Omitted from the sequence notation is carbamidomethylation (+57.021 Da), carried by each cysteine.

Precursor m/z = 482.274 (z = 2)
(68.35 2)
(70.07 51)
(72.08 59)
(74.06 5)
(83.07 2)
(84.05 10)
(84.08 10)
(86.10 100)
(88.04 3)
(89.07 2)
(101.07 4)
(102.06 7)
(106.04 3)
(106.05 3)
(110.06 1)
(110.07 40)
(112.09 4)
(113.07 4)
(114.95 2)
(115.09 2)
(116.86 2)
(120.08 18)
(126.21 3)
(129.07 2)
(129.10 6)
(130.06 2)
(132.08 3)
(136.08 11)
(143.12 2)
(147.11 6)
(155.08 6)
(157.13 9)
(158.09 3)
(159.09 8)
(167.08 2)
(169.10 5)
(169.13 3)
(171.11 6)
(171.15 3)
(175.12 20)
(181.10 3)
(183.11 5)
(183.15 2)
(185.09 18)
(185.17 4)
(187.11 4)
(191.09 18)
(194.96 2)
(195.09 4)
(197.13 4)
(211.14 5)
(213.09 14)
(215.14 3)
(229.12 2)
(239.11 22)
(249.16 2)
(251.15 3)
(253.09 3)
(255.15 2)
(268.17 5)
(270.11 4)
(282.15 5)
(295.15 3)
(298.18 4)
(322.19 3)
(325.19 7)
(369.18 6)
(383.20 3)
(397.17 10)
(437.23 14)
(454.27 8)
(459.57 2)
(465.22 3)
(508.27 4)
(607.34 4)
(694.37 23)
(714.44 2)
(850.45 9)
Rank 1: LGVSVWFR [almost certain, 99%]
Modifications: none
Bonds covered: 7 of 7
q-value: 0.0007
Order not shown by the fragments: none
Fragment annotation:
mz,ion
72.08,imm. V
86.10,imm. L/I
112.09,imm. R-NH3
120.08,imm. F
143.12,a2
158.09,y1-NH3
159.09,imm. W
171.11,b2
175.12,y1
322.19,y2
508.27,y3
607.34,y4
694.37,y5
850.45,y7

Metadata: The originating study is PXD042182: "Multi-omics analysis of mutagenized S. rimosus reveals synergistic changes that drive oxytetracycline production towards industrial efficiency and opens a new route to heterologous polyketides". The sample was obtained from Streptomyces rimosus subsp. rimosus. Experimental condition: material: cells. Protease: trypsin. MS instrument: Q Exactive HF. Fragments with a clear isotope pattern were recalculated as singly charged ions.